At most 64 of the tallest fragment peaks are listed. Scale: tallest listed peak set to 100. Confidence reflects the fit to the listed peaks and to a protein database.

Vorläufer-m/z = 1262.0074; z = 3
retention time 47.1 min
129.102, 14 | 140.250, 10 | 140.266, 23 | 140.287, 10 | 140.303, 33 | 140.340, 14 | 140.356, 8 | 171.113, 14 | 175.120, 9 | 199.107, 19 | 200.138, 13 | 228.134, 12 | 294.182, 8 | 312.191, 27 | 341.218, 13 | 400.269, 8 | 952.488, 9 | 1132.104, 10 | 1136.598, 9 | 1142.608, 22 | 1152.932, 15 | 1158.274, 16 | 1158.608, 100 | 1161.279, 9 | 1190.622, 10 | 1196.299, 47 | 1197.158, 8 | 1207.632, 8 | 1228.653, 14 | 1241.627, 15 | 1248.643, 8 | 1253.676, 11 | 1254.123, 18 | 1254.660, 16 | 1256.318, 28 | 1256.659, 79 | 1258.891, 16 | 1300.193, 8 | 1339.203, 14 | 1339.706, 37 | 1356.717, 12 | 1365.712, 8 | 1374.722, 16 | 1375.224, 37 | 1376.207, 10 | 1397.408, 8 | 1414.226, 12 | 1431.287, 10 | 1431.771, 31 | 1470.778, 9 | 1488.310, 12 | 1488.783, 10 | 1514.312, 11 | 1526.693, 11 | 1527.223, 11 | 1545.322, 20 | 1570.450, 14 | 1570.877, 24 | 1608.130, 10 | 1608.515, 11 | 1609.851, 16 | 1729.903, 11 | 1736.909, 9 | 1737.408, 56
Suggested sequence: TPLPSAENLLAGLDESRITLANTQAAALYETANKAR (strong)
Mass error: +5.3 ppm
Share of listed intensity explained: 37%
Bonds covered: 12 of 35
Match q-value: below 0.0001
Protein match: Valine--tRNA ligase (valS, B2UMS7)
Residues: 718-753
Protein's organism: Akkermansia muciniphila
Order taken from the database: T1-P2, P4-L9, G12-L13, D14-E15, S16-Q24, A27-L28, Y29-A35
Labelled peaks: a2 at 171.113, y1 at 175.120, b2 at 199.107, b3-H2O at 294.182, b3 at 312.191, int(NLL) at 341.218, y8 at 952.488, y21 2+ at 1132.104, y10 at 1136.598, y33 3+ at 1158.274, y11-NH3 at 1190.622, y11 at 1207.632, b24 2+ at 1253.676, y23 2+ at 1254.123, p-NH3 3+ at 1256.318, p-NH3 3+ iso1 at 1256.659, y25 2+ at 1339.203, y25 2+ iso1 at 1339.706, y26-H2O 2+ at 1365.712, y26 2+ at 1374.722, y26 2+ iso1 at 1375.224, y27 2+ at 1431.287, y33 2+ at 1736.909

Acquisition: This one is from Akkermansia muciniphila ATCC BAA-835. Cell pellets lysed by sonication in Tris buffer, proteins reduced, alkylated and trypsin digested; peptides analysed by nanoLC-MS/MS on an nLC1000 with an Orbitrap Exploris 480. Conditions of this sample: strain: MucT (ATCC BAA-835); material: cells; medium: basal medium; treatment: vehicle control; time: 21 h. Cleavage enzyme: trypsin. The instrument in this experiment was Orbitrap Exploris 480; ions were fragmented by HCD.